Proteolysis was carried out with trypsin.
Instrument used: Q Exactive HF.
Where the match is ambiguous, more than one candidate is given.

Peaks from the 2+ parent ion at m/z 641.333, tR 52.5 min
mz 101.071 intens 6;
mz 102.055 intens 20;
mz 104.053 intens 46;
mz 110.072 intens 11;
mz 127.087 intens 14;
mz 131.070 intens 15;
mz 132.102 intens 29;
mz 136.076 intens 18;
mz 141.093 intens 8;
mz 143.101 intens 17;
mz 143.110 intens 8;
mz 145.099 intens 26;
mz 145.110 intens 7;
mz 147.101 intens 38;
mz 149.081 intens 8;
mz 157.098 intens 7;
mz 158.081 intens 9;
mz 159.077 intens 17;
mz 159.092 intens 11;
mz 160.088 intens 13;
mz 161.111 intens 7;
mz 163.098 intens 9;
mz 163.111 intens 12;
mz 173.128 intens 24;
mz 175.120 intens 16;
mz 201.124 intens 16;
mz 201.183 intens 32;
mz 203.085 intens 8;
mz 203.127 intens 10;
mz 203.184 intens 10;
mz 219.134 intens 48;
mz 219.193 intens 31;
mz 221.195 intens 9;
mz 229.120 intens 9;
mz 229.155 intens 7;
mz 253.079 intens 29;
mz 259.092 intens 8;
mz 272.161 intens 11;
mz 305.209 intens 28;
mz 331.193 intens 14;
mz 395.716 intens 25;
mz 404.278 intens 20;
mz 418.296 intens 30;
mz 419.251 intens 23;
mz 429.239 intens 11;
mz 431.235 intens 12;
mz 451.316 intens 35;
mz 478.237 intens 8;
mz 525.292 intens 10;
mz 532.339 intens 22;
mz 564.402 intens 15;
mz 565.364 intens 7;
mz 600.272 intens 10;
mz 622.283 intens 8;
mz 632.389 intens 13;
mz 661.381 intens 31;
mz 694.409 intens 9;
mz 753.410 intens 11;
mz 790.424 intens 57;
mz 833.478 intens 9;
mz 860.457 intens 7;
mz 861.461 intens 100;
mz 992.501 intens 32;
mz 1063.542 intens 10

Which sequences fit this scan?
- (itraq8)-NLEEAMASI, very strong, 99%

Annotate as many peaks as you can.
102.055 imm(E), 104.053 imm(M), 132.102 y1, 201.124 y2-H2O, 219.134 y2, 272.161 y3-H2O, 419.251 b1, 532.339 b2, 661.381 b3, 790.424 b4, 861.461 b5, 992.501 b6, 1063.542 b7